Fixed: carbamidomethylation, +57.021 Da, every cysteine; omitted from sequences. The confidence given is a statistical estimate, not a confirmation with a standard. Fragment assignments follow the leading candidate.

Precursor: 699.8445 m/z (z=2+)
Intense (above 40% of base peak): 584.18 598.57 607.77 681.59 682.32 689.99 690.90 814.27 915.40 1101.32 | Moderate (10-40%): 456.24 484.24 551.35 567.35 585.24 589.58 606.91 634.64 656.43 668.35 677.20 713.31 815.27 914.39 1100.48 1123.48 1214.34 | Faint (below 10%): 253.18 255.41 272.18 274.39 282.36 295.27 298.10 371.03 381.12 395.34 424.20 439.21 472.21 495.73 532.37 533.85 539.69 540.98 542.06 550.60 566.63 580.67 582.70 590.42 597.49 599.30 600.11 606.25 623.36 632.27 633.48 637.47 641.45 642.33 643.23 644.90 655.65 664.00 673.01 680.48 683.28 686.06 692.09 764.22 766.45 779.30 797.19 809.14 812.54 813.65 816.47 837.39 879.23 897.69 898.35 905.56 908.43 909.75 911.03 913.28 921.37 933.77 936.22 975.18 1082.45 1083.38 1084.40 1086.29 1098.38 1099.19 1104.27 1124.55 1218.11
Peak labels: 295.27 (y2+); 424.20 (y3+); 584.18 (y4+); 713.31 (y5+); 814.27 (y6+); 915.40 (y7+); 1101.32 (y8+); 551.35 (y8++); 1214.34 (y9+); 607.77 (y9++); 298.10 (b3+); 484.24 (b4+); 1104.27 (b9+); 898.35 (y7-NH3+); 1083.38 (y8-H2O+); 567.35 (b5-H2O+); 668.35 (b6-H2O+); 456.24 (a4+); 797.19 (y6-NH3+ or b7-H2O+); 690.90 (parent-H2O++)
Likeliest peptide: IAIWTTECENR[Label:13C(6)] [99%]
Calculated monoisotopic mass: 1397.6705 Da; Error: +2.8 ppm; Share of listed intensity explained: 47%; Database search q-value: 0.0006; Taxon: Mus musculus; Observed mass: 1397.674 Da; Order taken from the database: I1-A2, N10-R11

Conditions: This one is from Mus musculus. Conditions of this sample: strain: TtT/GF; material: cultured cells; silac mix: vehicle (light) and TGFβ (heavy); fraction: fraction 4. For digestion, trypsin was used. MS used: LTQ Orbitrap. Fragment masses are of low resolution, good to about 0.5 m/z.